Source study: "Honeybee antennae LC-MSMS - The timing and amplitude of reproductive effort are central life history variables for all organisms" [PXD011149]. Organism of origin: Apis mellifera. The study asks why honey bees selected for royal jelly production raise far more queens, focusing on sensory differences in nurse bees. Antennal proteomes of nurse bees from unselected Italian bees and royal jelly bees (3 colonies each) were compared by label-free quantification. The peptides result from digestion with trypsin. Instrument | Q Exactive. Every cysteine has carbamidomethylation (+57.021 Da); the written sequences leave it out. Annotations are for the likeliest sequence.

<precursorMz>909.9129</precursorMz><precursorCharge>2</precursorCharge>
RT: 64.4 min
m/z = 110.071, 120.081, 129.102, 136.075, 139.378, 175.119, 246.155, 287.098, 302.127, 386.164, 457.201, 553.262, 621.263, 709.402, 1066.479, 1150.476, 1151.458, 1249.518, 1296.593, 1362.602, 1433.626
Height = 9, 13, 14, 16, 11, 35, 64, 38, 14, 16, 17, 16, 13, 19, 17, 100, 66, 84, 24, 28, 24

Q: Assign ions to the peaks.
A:
y1 +R	175.119
y2 +A	246.155
y5 +EMD	621.263
y10	1150.476
y11 +V	1249.518
y12 +I	1362.602
y13 +A	1433.626
b3 +GDN	287.098
b4 +V	386.164
b5 +A	457.201
b6-NH3	553.262
b11-NH3	1066.479

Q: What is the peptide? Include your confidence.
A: GDNVAIVGELDDEMDAR
P(correct): 99%